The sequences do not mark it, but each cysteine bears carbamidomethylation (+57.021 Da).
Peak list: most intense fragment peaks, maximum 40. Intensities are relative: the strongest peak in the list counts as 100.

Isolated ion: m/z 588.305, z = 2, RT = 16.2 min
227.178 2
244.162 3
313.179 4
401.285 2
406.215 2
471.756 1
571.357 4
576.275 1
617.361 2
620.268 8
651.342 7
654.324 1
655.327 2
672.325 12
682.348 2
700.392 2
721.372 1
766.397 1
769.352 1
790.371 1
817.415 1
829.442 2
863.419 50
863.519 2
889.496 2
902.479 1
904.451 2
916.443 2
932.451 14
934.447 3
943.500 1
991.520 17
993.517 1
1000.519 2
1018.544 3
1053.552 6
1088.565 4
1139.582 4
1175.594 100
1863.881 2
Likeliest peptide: SPKPDFPYPK, secure
Mods: none | Theoretical neutral mass: 1174.6023 Da | Share of listed intensity explained: 80% | Bonds covered: 6 of 9 | Protein's organism: Periconia digitata | Precursor neutral mass: 1174.595 Da | Stretches of unproven order: P4-D5, P7-Y8, P9-K10
Interpreted peaks:
1175.594 precursor
863.419 y7
991.520 y8
932.451 b8
672.325 b6
620.268 internal PDFPY
651.342 y5
1088.565 y9
313.179 b3
244.162 y2
682.348 internal PKPDFP
904.451 a8
654.324 b6-H2O

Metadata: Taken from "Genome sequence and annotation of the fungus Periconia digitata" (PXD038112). Organism of origin: Periconia digitata. The sample: strain: Y3 (CNCM I-4278); material: mycelium. The peptides result from digestion with trypsin. Acquired on timsTOF Pro.